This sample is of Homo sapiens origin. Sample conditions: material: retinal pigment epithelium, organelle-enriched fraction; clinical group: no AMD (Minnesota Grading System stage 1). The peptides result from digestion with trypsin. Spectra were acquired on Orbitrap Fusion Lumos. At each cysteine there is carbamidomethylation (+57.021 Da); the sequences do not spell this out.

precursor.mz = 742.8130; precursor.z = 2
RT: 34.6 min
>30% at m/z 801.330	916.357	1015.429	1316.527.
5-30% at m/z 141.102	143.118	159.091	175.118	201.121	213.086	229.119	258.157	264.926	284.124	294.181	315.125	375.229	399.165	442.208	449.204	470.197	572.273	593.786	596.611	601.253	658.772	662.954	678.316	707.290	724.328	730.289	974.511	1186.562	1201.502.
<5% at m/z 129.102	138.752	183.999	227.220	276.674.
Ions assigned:
* 175.118 = y1 +R
* 601.253 = y4 +ECH
* 730.289 = y5 +E
* 801.330 = y6 +A
* 916.357 = y7 +D
* 1015.429 = y8 +V
* 1201.502 = y9 +W
* 1316.527 = y10 +D
* 658.772 = y10++
* 707.290 = y11++ +P
* 284.124 = b3 +APD
* 470.197 = b4 +W
* 141.102 = a2
* 442.208 = a4
* 213.086 = int PD
* 399.165 = int PDW
* 159.091 = immonium W
Suggested sequence: APDWVDAEECHR
Chance of being right: 99%
PTMs: only the fixed ones; Chemical formula: C62H89N19O22S; Theoretical neutral mass: 1483.6150 Da; Precursor error: -2.4 ppm; Explained intensity: 74%; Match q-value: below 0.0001; Species: Homo sapiens; Stretches of unproven order: E9-H11